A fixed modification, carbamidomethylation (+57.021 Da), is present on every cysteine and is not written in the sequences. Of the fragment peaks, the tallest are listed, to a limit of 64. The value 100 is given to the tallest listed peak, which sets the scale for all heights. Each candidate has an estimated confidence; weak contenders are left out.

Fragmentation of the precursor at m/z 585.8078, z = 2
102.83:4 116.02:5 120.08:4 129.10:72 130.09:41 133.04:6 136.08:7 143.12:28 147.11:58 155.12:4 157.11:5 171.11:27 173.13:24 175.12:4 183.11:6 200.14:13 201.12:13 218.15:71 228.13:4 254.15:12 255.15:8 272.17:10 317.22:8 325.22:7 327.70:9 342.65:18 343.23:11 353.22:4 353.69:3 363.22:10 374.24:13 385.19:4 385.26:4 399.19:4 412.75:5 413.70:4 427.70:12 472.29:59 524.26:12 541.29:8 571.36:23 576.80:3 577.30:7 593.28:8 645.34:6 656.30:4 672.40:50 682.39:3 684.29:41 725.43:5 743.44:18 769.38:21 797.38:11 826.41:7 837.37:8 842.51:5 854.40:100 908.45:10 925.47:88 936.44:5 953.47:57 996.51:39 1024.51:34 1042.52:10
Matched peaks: 147.11 (y1), 218.15 (y2), 317.22 (y3), 374.24 (y4), 524.26 (b4), 684.29 (b5), 342.65 (b5++), 797.38 (b6), 399.19 (b6++), 854.40 (b7), 427.70 (b7++), 953.47 (b8), 1024.51 (b9), 129.10 (y1-H2O), 130.09 (y1-NH3), 200.14 (y2-H2O), 201.12 (y2-NH3), 837.37 (b7-NH3), 936.44 (b8-NH3), 656.30 (a5), 769.38 (a6), 925.47 (a8), 996.51 (a9), 576.80 (precursor-H2O++), 577.30 (precursor-NH3++), 143.12 (IG-CO internal), 171.11 (IG internal), 228.13 (GVA internal), 120.08 (imm. F), 133.04 (imm. C(cam)), 136.08 (imm. Y)
Candidate peptides:
1. RFGYCIGVAK: 99%
Mass error: -0.4 ppm
Intensity explained: 70%

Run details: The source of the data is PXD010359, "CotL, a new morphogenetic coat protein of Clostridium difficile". The sample was obtained from Clostridioides difficile 630. Experimental condition: strain: 630; material: spores; extract: total spore proteins, urea 8 M. The digestion used trypsin. Precursors were fragmented using HCD; instrument: Q Exactive HF.